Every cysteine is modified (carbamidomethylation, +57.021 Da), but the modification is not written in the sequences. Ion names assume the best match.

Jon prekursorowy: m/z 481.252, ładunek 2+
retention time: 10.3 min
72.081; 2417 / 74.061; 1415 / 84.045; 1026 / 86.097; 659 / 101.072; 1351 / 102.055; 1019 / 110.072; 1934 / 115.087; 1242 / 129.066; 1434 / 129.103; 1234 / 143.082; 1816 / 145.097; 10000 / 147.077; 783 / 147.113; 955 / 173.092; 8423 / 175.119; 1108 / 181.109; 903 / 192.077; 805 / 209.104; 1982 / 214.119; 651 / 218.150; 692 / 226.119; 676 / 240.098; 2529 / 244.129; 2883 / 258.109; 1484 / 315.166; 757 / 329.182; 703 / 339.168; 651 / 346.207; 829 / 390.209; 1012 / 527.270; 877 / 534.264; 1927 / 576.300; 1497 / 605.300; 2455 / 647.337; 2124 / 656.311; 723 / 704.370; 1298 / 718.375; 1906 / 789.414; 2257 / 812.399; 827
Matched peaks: 147.11: y1, 218.15: y2, 346.21: y3, 576.30: y5, 647.34: y6, 718.38: y7, 789.41: y8, 173.09: b2, 244.13: b3, 315.17: b4, 129.10: y1-H2O, 329.18: y3-NH3, 226.12: b3-H2O, 74.06: a1, 145.10: a2, 115.09: int. AA-CO, 143.08: int. AA, 214.12: int. AAA, 240.10: int. EQ-H2O, 258.11: int. EQ, 84.05: imm E-H2O, 101.07: imm Q, 102.06: imm E
Ranked matches:
#1 TAAAATEQAK (confident)
Chemical formula: C39H68N12O16 | Calculated mass: 960.4876 Da | Matched intensity: 69% | Cleavages seen: 7 of 9 | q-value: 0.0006 | Neutral mass: 960.489 Da | Order not shown by the fragments: T1-A2, T6-E7

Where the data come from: The study covers Caenorhabditis elegans and Homo sapiens. Enzyme: trypsin. Mass spectrometer Q Exactive HF, fragmentation HCD.